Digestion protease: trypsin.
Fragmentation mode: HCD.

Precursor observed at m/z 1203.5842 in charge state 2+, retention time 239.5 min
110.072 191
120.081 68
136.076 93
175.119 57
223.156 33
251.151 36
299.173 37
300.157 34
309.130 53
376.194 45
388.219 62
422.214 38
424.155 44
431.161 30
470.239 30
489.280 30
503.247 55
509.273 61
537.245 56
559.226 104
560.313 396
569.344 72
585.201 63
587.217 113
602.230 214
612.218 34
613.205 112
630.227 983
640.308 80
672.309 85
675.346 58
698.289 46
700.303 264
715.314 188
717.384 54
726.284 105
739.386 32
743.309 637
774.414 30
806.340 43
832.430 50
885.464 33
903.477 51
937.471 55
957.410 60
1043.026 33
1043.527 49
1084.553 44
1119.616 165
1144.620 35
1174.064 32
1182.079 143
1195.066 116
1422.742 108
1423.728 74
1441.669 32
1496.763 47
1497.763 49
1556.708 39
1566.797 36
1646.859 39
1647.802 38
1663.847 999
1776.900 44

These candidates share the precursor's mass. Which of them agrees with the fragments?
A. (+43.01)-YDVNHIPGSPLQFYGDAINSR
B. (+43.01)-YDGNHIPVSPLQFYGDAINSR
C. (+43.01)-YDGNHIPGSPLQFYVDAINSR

The answer is C. The b and y ion matches total 6 for A, 12 for B and 16 for C.

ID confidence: 0.99
Fragment annotation: 1663.847 y15, 630.227 b5, 743.309 b6, 560.313 y5, 602.230 a5, 110.072 Imm-H, 715.314 a6, 1195.066 parent-NH3²⁺, 613.205 b5-NH3, 1422.742 y12, 726.284 b6-NH3, 136.076 Imm-Y, 120.081 Imm-F, 675.346 y6, 175.119 y1, 937.471 y8, 309.130 GNH internal, 832.430 y15²⁺, 1043.527 y19²⁺ iso1, 376.194 y3, 1084.553 y9, 424.155 DGNH internal, 1776.900 y16, 422.214 GNHI internal, 299.173 AIN internal, 251.151 HI internal, 1566.797 y14, 612.218 b5-H2O, 300.157 DAI internal, 223.156 HI-CO internal, 1043.026 y19²⁺, 489.280 y4, 774.414 y7